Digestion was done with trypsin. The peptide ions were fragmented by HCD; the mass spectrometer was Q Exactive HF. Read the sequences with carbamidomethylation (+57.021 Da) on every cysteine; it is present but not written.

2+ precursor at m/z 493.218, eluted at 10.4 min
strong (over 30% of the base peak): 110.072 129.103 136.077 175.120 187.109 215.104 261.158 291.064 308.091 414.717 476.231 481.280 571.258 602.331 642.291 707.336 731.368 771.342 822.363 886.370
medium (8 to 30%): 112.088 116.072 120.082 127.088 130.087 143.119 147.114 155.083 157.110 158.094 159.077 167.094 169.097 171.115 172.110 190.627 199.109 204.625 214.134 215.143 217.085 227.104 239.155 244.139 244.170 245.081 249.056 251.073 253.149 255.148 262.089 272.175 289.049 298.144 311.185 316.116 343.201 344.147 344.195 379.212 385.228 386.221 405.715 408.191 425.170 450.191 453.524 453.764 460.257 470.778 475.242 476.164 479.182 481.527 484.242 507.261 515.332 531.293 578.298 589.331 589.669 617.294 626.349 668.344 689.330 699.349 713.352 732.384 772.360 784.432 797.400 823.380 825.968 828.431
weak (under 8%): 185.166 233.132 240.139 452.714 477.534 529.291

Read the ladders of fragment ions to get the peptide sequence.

With a charge of 2+, the precursor at m/z 493.218 amounts to 984.421 Da as a neutral molecule.

Here is the y series, read from the C-terminus and starting from water plus a proton (19.018):
y1 147.114: +128.096 = K
y2 261.158: +114.044 = N
y3 408.191: +147.033 = M(+15.99)
y4 571.258: +163.067 = Y
y5 642.291: +71.033 = A
y6 771.342: +129.051 = E
y7 886.370: +115.028 = D
Interval from the last y ion to the full peptide (MH+): 99.06 = V

Beginning at a proton (1.007), read the b ions from the N-terminus:
b2 215.104: +214.097 = a gap that could be D + V
b3 344.147: +129.043 = E

The matched peptide is VDEAYM(ox)NK, calculated mass 984.422 Da.

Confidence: high
Peak labels:
ion	m/z
y1	147.114
y2	261.158
y3	408.191
y4	571.258
y5	642.291
y6	771.342
y7	886.370
b2	215.104
b3	344.147
y1-H2O	129.103
y1-NH3	130.087
y3-CH4SO	344.195
y4-CH4SO	507.261
y5-CH4SO	578.298
y6-CH4SO	707.336
y7-CH4SO	822.363
a2	187.109
int DEA	316.116
int DEAY	479.182
imm. Y	136.077